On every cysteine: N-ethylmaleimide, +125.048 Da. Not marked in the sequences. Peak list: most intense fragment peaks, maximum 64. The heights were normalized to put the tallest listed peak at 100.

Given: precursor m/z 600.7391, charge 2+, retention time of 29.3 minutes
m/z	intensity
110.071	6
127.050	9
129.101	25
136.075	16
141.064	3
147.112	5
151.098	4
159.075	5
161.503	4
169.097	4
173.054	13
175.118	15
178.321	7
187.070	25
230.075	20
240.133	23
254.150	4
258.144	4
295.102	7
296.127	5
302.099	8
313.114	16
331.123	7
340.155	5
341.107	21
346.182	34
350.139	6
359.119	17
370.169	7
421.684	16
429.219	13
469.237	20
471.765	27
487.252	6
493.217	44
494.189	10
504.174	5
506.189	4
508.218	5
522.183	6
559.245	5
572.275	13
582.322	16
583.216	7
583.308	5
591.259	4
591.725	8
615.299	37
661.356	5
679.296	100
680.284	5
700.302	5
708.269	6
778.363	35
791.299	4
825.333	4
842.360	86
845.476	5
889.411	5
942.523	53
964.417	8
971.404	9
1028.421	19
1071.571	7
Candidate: GDGEYWM[Oxidation]GNR
Match confidence: 99%
Modified residues: oxidation on M7
Mass error: -2.4 ppm
Matched intensity: 62%
Bond coverage: 7 of 9
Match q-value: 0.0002
Neutral mass: 1199.464 Da
Order taken from the database: G1-D2, G8-N9
Peak annotations: imm(Y) at 136.08, int(GE-CO) at 159.08, b2 at 173.05, y1 at 175.12, int(GE) at 187.07, b3 at 230.08, int(DGE) at 302.10, a4 at 331.12, y5 2+ at 340.16, b4-H2O at 341.11, y3 at 346.18, b4 at 359.12, y6 2+ at 421.68, y4-CH4SO at 429.22, y4 at 493.22, a5 at 494.19, b5-H2O at 504.17, b5 at 522.18, y5-CH4SO at 615.30, y5 at 679.30, b6 at 708.27, y6-CH4SO at 778.36, b7-CH4SO at 791.30, y6-NH3 at 825.33, y6 at 842.36, y7 at 971.40, y8 at 1028.42

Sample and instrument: Species in the dataset: Yarrowia lipolytica and Rhodotorula toruloides. Sample details: strain: IFO0880; material: cells; method: label-free data-dependent acquisition, Orbitrap Fusion Lumos. Proteolysis: trypsin. Fragmentation by HCD.